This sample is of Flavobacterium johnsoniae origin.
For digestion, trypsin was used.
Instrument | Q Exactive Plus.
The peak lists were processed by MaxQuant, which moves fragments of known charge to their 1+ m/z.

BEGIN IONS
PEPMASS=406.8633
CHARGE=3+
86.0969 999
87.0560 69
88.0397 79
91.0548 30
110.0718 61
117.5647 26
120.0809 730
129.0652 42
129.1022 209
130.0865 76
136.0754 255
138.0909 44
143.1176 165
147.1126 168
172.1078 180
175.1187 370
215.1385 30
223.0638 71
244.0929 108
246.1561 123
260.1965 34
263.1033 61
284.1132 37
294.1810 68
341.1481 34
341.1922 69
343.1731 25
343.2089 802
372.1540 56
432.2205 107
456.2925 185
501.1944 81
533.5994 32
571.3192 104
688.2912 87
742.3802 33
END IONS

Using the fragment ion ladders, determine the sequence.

At charge 3+, a precursor m/z of 406.8633 gives a neutral mass of 1217.568 Da.

From a start of water plus a proton (19.018), the y ions read from the C-terminal end:
y1 175.1187: +156.1009 = R
y2 246.1561: +71.0374 = A
y3 343.2089: +97.0528 = P
y4 456.2925: +113.0836 = L/I
y5 571.3192: +115.0267 = D
Last y -> MH+ (whole peptide): 647.26 = a stretch of undetermined residues

b series from the N-terminal end, starting value H+ (1.007):
b ion 129.0652: +128.0579 = possibly Q, or A + G (order not shown)
b ion 244.0929: +115.0277 = D
b ion 372.1540: +128.0611 = Q
b ion 501.1944: +129.0404 = E

The complement of y 571.3192 lies 147.07 from b 501.1944: F

Sequence with mass gaps: <128.0579>DQEFDLPAR. L stands for leucine or isoleucine, which have the same mass.

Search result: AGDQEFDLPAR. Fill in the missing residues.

The gap of 128.0579 is AG, calculated 128.059.
The whole peptide comes to 1217.568 Da, against 1217.568 measured.

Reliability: confident
Fragment annotation:
86.0969	imm. L/I
343.2089	y3
120.0809	imm. F
175.1187	y1
456.2925	y4
172.1078	y3 2+
246.1561	y2
244.0929	b3
571.3192	y5
501.1944	b5
88.0397	imm. D
263.1033	int. FD
372.1540	b4
129.0652	b2